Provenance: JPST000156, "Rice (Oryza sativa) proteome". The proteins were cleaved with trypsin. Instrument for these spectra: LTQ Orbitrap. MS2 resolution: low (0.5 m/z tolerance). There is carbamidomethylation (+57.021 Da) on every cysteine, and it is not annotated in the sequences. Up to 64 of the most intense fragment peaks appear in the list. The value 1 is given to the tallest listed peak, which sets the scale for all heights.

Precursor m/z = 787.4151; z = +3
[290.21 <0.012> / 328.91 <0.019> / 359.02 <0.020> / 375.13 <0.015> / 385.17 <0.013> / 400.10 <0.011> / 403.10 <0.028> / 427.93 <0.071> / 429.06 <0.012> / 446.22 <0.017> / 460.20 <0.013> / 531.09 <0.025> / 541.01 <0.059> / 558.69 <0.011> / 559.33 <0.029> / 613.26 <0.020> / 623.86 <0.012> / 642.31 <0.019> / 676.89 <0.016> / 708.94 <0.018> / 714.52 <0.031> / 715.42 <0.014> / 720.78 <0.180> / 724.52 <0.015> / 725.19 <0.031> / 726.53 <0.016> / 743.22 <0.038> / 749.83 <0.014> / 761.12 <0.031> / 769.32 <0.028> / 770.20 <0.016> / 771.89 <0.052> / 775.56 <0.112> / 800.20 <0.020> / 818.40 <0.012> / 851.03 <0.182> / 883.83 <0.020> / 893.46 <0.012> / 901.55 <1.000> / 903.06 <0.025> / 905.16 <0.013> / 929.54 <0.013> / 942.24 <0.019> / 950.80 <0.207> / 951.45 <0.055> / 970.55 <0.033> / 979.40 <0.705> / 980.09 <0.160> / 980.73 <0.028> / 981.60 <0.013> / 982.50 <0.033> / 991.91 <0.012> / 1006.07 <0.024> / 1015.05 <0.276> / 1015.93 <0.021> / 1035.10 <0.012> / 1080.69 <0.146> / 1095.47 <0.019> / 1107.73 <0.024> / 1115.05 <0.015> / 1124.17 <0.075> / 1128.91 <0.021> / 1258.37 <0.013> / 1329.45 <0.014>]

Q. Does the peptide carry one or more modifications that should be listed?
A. None.

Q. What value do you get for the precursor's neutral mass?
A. 2359.223 Da, i.e. (m/z − 1.00728) × 3.

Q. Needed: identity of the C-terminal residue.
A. Lysine, K.

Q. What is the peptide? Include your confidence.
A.
#1 ISMAGVTTGNVAYLANAIHEVTK | secure

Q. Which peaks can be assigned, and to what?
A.
- 403.10: b4
- 559.33: b6
- 720.78: y21^3+
- 725.19: b15^2+
- 743.22: b8-H2O
- 771.89: y14^2+
- 851.03: y16^2+
- 901.55: y17^2+
- 950.80: y18^2+
- 970.55: y19-H2O^2+
- 979.40: y19^2+
- 982.50: y9
- 1006.07: y20-H2O^2+
- 1015.05: y20^2+
- 1080.69: y21^2+
- 1107.73: b22^2+
- 1124.17: y22^2+

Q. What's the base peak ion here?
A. m/z 901.55 is assigned as y17^2+, that is, the last 17 residues (TTGNVAYLANAIHEVTK), charge 2+.

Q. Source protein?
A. Aspartate aminotransferase (Os06g0548000, Q0DBN4), residues 439 to 461; number of other genes with the same peptide: 4.